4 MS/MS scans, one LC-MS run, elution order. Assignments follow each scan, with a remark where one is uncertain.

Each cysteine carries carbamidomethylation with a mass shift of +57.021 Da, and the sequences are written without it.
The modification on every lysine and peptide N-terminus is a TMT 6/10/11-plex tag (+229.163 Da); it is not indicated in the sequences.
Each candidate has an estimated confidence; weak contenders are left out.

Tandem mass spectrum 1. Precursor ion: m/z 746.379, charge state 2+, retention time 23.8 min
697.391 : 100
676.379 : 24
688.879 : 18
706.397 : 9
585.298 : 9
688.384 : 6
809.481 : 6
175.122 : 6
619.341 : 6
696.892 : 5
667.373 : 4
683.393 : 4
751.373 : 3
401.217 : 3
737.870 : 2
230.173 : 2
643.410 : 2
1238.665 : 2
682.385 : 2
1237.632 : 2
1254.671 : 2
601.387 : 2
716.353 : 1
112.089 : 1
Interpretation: SAVRPS(ph)PSPER
How sure: good, 90%
PTMs: phosphorylation on S6 | Protein match: Serine/arginine repetitive matrix protein 2 (Srrm2, Q8BTI8) | Position in protein: 344-354 | Species: Mus musculus | Neutral mass: 1490.743 Da
Annotated peaks: {"175.122": "y1", "401.217": "y3", "585.298": "y5", "643.410": "b4", "751.373": "y7-H3PO4", "809.481": "b6-H3PO4", "697.391": "precursor-H3PO4^2", "737.870": "precursor-NH3^2"}

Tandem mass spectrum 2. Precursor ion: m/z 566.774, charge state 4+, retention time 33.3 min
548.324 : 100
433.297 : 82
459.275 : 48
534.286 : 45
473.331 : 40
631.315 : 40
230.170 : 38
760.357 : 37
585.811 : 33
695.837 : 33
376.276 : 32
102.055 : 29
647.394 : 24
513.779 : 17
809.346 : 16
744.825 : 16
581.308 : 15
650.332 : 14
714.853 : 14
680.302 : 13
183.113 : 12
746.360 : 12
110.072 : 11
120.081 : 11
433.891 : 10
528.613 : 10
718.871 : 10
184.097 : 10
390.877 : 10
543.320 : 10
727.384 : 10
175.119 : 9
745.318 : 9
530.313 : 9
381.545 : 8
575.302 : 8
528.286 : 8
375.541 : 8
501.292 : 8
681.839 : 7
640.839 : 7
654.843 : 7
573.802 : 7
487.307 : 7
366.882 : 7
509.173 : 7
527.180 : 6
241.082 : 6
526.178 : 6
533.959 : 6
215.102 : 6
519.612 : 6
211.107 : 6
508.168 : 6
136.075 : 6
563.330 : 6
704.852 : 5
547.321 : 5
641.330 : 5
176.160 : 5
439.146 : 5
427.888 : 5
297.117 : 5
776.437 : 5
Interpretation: KGTGDCS(ph)DEEVDGK
How sure: good, 95%
PTMs: phosphorylation on S7 | Protein match: Myosin-9 (Myh9, Q8VDD5) | Position in protein: 1937-1950 | Species: Mus musculus | Neutral mass: 2263.067 Da
Annotated peaks: {"376.276": "y1", "433.297": "y2", "548.324": "y3", "647.394": "y4", "776.437": "y5", "459.275": "b5^2", "680.302": "b8^2", "744.825": "b9^2", "809.346": "b10^2", "530.313": "y3-H2O", "573.802": "b7-H3PO4^2", "631.315": "b8-H3PO4^2", "695.837": "b9-H3PO4^2", "760.357": "b10-H3PO4^2", "215.102": "int. VD", "102.055": "imm E", "230.170": "intact tag"}

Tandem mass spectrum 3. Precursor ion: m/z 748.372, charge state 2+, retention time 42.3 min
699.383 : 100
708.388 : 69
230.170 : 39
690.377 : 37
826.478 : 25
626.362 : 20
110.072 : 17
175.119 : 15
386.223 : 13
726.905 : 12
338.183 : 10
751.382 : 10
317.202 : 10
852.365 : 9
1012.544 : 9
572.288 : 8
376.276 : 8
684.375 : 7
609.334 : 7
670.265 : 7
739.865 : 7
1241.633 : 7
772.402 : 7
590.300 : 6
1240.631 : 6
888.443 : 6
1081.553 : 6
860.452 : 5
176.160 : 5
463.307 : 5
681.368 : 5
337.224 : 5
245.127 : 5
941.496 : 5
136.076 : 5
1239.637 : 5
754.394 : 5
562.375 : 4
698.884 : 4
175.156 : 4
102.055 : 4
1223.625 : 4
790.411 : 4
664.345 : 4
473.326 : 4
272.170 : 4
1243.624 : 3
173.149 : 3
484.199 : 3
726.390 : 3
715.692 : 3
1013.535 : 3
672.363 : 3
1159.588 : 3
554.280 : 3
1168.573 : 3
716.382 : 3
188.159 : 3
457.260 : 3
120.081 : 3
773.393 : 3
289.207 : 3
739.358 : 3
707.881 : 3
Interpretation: SS(ph)ADSLPGPISR
How sure: firm, 98%
PTMs: phosphorylation on S2 | Protein match: Nuclear receptor coactivator 5 (Ncoa5, Q91W39) | Position in protein: 377-388 | Species: Mus musculus | Neutral mass: 1494.729 Da
Annotated peaks: {"175.119": "y1", "626.362": "y6", "826.478": "y8", "941.496": "y9", "1012.544": "y10", "317.202": "b1", "484.199": "b2", "670.265": "b4", "245.127": "y2-NH3", "609.334": "y6-NH3", "1081.553": "y11-H3PO4", "386.223": "b2-H3PO4", "457.260": "b3-H3PO4", "572.288": "b4-H3PO4", "772.402": "b6-H3PO4", "852.365": "b6-H2O", "289.207": "a1", "699.383": "precursor-H3PO4^2", "739.358": "precursor-H2O^2", "739.865": "precursor-NH3^2", "230.170": "intact tag"}

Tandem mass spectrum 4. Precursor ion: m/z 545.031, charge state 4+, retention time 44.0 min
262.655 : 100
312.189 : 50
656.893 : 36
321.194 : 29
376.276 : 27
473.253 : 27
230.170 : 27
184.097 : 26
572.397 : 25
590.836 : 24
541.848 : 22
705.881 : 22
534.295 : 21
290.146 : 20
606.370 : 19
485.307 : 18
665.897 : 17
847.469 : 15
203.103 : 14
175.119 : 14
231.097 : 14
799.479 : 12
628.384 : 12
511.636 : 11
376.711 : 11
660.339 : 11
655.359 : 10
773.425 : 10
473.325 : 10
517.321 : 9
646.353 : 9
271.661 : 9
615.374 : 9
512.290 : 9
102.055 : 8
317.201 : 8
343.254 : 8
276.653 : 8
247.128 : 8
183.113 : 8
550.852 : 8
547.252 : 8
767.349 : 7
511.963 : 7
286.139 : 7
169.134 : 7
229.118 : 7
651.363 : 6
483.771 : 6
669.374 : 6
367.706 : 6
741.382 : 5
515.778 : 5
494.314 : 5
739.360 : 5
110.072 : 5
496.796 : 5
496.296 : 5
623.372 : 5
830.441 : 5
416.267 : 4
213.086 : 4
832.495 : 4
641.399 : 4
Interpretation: SSS(ph)PVTELTARS(ph)PVK
How sure: fair, 75%
Lower-ranked matches: SS(ph)SPVTELTARS(ph)PVK - speculative, 20%
Protein match: Serine/arginine repetitive matrix protein 2 (Srrm2, Q8BTI8) | Position in protein: 1066-1080 | Species: Mus musculus | Neutral mass: 2176.095 Da
Annotated peaks (first sequence): {"376.276": "y1", "572.397": "y3", "483.771": "y6^2", "534.295": "y7^2", "590.836": "y8^2", "655.359": "y9^2", "705.881": "y10^2", "317.201": "b1", "767.349": "b5", "485.307": "y7-H3PO4^2", "541.848": "y8-H3PO4^2", "606.370": "y9-H3PO4^2", "646.353": "y9-H2O^2", "656.893": "y10-H3PO4^2", "473.253": "b3-H3PO4", "669.374": "b5-H3PO4", "739.360": "a5", "102.055": "imm E", "230.170": "intact tag"}

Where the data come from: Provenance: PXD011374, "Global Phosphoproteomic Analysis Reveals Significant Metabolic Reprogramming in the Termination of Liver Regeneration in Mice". Source organism: Mus musculus. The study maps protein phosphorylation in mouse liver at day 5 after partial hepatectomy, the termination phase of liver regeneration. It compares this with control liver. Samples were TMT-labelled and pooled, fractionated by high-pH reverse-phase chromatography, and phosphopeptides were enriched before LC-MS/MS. Experimental condition: material: liver; extract: phosphopeptides (IMAC enrichment). The protein sample was treated with trypsin for digestion. The instrument in this experiment was Q Exactive Plus; ions were fragmented by HCD.